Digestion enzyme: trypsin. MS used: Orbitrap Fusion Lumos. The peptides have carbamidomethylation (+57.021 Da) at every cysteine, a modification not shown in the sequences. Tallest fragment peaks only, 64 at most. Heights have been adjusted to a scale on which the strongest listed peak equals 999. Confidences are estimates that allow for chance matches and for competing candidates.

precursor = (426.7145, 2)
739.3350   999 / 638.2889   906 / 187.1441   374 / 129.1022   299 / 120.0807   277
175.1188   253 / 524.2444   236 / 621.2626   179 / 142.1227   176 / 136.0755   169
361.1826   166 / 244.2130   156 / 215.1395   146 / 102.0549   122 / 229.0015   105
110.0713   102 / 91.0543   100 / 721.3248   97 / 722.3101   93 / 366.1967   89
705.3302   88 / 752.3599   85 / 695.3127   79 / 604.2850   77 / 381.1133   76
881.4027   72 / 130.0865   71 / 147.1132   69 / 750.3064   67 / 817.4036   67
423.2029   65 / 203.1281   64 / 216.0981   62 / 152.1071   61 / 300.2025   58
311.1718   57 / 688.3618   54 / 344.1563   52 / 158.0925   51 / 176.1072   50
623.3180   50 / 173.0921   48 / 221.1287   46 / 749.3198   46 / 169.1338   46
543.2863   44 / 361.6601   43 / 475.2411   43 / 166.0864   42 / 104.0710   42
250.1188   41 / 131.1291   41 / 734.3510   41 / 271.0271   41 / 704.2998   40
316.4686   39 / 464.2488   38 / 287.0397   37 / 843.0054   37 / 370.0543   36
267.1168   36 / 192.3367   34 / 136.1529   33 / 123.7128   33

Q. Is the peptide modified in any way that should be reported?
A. Nope.

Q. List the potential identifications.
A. ITNYGER (99%)

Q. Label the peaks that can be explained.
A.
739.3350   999 [y6] / 638.2889   906 [y5] / 187.1441   374 [a2] / 129.1022   299 [?] / 120.0807   277 [?]
175.1188   253 [y1] / 524.2444   236 [y4] / 621.2626   179 [y5-NH3] / 142.1227   176 [?] / 136.0755   169 [immonium Y]
361.1826   166 [y3] / 244.2130   156 [?] / 215.1395   146 [b2] / 102.0549   122 [immonium E] / 229.0015   105 [?]
110.0713   102 [?] / 91.0543   100 [?] / 721.3248   97 [y6-H2O] / 722.3101   93 [y6-NH3] / 366.1967   89 [?]
705.3302   88 [?] / 752.3599   85 [?] / 695.3127   79 [?] / 604.2850   77 [?] / 381.1133   76 [?]
881.4027   72 [?] / 130.0865   71 [?] / 147.1132   69 [?] / 750.3064   67 [?] / 817.4036   67 [?]
423.2029   65 [?] / 203.1281   64 [?] / 216.0981   62 [int. TN] / 152.1071   61 [?] / 300.2025   58 [?]
311.1718   57 [b3-H2O] / 688.3618   54 [?] / 344.1563   52 [y3-NH3] / 158.0925   51 [y1-NH3] / 176.1072   50 [?]
623.3180   50 [?] / 173.0921   48 [?] / 221.1287   46 [?] / 749.3198   46 [?] / 169.1338   46 [?]
543.2863   44 [?] / 361.6601   43 [y6-NH3^2+] / 475.2411   43 [?] / 166.0864   42 [?] / 104.0710   42 [?]
250.1188   41 [?] / 131.1291   41 [?] / 734.3510   41 [?] / 271.0271   41 [?] / 704.2998   40 [?]
316.4686   39 [?] / 464.2488   38 [?] / 287.0397   37 [?] / 843.0054   37 [?] / 370.0543   36 [?]
267.1168   36 [?] / 192.3367   34 [?] / 136.1529   33 [?] / 123.7128   33 [?]
Apparently also in the isolation window: VGDKEESIM[Oxidation]TR/3 at m/z 427.54, with y3 423.2029, y5 623.3180, y6 752.3599, y7 881.4027